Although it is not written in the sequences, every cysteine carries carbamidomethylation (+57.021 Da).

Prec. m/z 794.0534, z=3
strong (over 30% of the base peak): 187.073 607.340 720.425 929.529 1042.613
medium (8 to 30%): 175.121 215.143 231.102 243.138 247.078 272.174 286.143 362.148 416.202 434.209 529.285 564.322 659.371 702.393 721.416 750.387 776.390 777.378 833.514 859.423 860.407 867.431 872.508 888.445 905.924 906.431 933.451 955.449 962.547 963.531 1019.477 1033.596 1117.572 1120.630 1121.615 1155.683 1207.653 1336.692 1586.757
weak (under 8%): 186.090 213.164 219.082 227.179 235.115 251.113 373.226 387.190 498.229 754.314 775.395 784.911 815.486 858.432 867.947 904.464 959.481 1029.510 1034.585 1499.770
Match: GEVTEMFSYESSAEILPHTPR (confidence 0.99)
Theoretical neutral mass: 2379.1053 Da | Error: +13.9 ppm | Bonds covered: 16 of 20 | Precursor neutral mass: 2379.138 Da
Identified fragments:
175.121 → y1
272.174 → y2
373.226 → y3
607.340 → y5
720.425 → y6
833.514 → y7
962.547 → y8
1033.596 → y9
1120.630 → y10
1207.653 → y11
1336.692 → y12
1499.770 → y13
750.387 → y13++
867.431 → y15++
187.073 → b2
286.143 → b3
387.190 → b4
815.486 → y7-H2O
784.911 → y14-H2O++
858.432 → y15-H2O++
498.229 → b5-H2O
215.143 → internal EI-CO
227.179 → internal IL
231.102 → internal TE
243.138 → internal EI

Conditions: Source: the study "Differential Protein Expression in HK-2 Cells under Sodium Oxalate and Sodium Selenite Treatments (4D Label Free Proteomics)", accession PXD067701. Sample source (organism): Homo sapiens. Sample details: strain: HK-2; material: cells. Digestion protease: trypsin. Instrument = Q Exactive; fragmentation = HCD.